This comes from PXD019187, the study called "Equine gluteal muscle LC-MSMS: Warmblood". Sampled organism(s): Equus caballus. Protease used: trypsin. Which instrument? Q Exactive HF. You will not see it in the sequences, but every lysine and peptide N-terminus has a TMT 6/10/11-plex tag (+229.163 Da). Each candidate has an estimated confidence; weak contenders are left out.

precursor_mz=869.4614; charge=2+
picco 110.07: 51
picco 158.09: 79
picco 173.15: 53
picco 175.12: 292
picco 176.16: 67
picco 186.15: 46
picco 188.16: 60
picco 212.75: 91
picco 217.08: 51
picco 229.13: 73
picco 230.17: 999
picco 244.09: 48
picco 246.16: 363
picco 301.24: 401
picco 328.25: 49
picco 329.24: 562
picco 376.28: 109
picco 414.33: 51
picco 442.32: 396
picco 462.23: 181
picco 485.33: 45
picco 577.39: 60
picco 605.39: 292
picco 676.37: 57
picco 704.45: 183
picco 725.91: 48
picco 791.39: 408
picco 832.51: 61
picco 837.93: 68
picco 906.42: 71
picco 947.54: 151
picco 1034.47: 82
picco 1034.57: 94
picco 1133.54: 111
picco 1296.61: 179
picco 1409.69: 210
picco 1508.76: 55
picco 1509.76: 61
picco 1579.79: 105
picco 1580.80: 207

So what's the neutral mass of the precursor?
Computed: 1736.908 Da. Method: (m/z − 1.00728) × 2.

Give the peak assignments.
175.12: y1
246.16: y2
462.23: y4
791.39: y7
906.42: y8
1034.47: y9
1133.54: y10
1296.61: y11
1409.69: y12
329.24: b1
442.32: b2
605.39: b3
704.45: b4
832.51: b5
947.54: b6
1034.57: b7
158.09: y1-NH3
229.13: y2-NH3
301.24: a1
414.33: a2
577.39: a3
217.08: int(ES)
244.09: int(QD)
230.17: cleaved tag

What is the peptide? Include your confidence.
VLYVQDSLESEAR, probability 99%

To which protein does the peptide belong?
Prolyl endopeptidase (PREP, A0A9L0R1L6), residues 99 to 111.

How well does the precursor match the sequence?
We calculate m/z 869.4647, so the error is -3.8 ppm.

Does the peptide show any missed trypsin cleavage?
No missed cleavages.

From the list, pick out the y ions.
y1, y2, y4, y7, y8, y9, y10, y11 and y12.